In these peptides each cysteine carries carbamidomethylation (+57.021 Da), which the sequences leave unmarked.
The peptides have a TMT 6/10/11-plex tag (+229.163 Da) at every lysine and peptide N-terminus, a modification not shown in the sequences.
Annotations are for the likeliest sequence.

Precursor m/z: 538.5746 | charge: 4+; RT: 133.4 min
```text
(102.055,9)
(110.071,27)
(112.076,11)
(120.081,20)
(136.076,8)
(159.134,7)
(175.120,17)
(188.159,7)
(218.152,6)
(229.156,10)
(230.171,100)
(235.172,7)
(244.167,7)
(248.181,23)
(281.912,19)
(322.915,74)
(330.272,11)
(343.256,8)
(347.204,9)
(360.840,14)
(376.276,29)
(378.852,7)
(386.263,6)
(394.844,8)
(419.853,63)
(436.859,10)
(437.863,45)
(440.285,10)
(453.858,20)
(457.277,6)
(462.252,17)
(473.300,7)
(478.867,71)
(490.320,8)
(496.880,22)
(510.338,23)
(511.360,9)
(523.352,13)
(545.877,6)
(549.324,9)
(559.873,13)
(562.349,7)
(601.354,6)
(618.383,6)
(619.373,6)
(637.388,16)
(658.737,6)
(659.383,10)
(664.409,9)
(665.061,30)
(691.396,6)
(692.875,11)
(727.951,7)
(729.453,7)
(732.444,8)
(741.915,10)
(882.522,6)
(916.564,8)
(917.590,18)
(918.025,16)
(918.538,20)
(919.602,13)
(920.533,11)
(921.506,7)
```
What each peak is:
- 376.276: y1 +K
- 637.388: y3 +NF
- 562.349: y5^2 +EK
- 691.396: y7^2 +EE
- 741.915: y8^2 +T
- 229.156: b2^2 +AR
- 619.373: y3-H2O
- 440.285: b2-NH3
- 882.522: b6-NH3
- 102.055: imm(E)
- 120.081: imm(F)
- 230.171: whole tag
Peptide candidates:
#1 ARVITEEEKNFK (confidence 0.90)
Modifications: only the fixed ones
Chemical formula: C88[13C]12H166N21[15N]3O27
Calculated monoisotopic mass: 2150.2668 Da
Error: +1.2 ppm
Matched intensity: 22%
Bonds covered: 6 of 11
Protein match: Large ribosomal subunit protein eL13 (Rpl13, P47963)
Location: 166-177
Neutral mass: 2150.269 Da
Residues the ladder does not order: A1-R2, V3-I4, E8-K9, N10-F11

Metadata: In terms of species, the sample is from Mus musculus. Proteins were proteolysed with trypsin. The measurements used LTQ Orbitrap Elite as the mass spectrometer and HCD for fragmentation.